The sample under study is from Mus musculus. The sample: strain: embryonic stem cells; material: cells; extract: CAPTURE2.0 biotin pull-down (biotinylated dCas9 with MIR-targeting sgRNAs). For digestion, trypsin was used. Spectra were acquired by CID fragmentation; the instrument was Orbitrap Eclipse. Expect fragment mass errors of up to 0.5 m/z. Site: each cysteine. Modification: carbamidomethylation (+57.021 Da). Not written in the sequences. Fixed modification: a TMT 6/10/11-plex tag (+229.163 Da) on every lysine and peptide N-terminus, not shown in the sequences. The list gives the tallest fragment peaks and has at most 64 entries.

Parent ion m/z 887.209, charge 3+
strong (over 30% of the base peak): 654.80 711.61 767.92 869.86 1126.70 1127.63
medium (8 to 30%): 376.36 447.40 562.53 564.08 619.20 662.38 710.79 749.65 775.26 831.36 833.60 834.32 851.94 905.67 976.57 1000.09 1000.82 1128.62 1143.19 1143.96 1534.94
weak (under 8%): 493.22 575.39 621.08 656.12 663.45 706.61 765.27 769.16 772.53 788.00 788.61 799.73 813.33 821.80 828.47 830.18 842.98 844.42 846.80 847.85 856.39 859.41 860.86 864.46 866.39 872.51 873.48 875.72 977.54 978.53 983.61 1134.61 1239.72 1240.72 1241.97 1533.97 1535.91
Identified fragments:
y1 +K: 376.36
y8: 1126.70
y8++: 564.08
y9 +I: 1239.72
b8++: 562.53
b10++ +LA: 654.80
b11++ +L: 710.79
b12 +I: 1533.97
b12++: 767.92
y9 isotope: 1240.72
Best candidate: APILQEEILALIPNQNALLK [high]
Theoretical neutral mass: 2658.6090 Da
Intensity explained: 37%
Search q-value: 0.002
Taxon: Mus musculus
Order not shown by the fragments: A1-I8, L9-A10, P13-L19